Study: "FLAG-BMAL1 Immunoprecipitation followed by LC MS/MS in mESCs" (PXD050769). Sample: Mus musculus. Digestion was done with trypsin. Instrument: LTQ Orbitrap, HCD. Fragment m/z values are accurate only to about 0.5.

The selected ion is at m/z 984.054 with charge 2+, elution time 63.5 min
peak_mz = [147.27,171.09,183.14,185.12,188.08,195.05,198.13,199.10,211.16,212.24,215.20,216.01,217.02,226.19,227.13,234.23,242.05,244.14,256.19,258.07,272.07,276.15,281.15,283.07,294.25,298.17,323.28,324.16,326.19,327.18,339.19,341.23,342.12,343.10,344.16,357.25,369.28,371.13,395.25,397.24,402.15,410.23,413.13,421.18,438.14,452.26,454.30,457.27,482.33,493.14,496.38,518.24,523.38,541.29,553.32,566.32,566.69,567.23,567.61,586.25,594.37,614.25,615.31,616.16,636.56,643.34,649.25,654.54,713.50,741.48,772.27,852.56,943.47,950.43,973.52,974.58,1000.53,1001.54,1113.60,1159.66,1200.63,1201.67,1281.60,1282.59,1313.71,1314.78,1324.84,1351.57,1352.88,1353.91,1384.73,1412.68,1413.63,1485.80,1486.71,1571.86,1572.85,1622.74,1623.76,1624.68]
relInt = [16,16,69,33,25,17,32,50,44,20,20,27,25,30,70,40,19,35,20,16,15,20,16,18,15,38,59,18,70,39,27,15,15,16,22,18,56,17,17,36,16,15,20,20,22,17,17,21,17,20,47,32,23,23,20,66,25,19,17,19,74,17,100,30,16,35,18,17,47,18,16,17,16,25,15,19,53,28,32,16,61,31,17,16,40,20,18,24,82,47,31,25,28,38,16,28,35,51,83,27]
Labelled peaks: 324.16 y3 +SMS | 421.18 y4 +P | 518.24 y5 +P | 615.31 y6 +P | 943.47 y9 +TAR | 1000.53 y10 +G | 1113.60 y11 +L | 1200.63 y12 +S | 1313.71 y13 +I | 1384.73 y14 +A | 1485.80 y15 +T | 185.12 b2 +IA | 298.17 b3 +L | 369.28 b4 +A | 482.33 b5 +L | 654.54 b7 +TA | 1352.88 b14 | 341.23 a4 | 454.30 a5 | 1324.84 a14 | 616.16 y6 13C | 1001.54 y10 13C | 1201.67 y12 13C | 1314.78 y13 13C | 1353.91 b14 13C | 1486.71 y15 13C
Plausible peptides:
1. IALALTAISLGTARPPPSMS (99%)
Elemental formula: C87H151N23O26S | Theoretical neutral mass: 1966.0921 Da | Share of listed intensity explained: 30% | Bonds covered: 14 of 19 | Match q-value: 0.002 | Protein: Serine/arginine repetitive matrix protein 2 (Srrm2, Q8BTI8) | Protein positions: 2133-2152 | Species: Mus musculus | Observed mass: 1966.093 Da